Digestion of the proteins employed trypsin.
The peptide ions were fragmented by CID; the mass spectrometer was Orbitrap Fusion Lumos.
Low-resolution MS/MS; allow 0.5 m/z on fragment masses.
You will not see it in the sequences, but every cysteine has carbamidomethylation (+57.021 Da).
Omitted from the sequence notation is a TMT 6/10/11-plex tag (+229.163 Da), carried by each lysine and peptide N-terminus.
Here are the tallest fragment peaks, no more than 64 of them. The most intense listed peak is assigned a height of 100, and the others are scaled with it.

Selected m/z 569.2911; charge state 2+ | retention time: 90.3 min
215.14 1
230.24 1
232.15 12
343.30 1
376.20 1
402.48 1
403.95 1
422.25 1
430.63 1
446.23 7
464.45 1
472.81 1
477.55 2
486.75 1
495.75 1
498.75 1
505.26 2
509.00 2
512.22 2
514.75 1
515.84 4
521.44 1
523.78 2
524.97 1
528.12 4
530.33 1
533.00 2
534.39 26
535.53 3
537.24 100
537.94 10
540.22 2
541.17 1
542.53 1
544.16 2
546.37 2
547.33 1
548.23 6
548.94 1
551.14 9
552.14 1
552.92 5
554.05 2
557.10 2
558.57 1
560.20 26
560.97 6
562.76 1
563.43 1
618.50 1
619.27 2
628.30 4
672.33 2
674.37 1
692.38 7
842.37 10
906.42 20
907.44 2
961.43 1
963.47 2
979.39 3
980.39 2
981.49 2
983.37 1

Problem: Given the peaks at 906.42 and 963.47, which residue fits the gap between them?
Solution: The separation is 57.05, consistent with glycine (G) at residue mass 57.02.

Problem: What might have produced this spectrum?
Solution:
- LSM(ox)DVDGR (99%)

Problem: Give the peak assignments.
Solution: y2+ = 232.15 | y4+ = 446.23 | b4+ = 692.38 | b6+ = 906.42 | b7+ = 963.47 | precursor-H2O++ = 560.20 | b6+ iso1 = 907.44

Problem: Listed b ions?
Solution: b4, b6 and b7.

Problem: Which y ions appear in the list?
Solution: y2 and y4.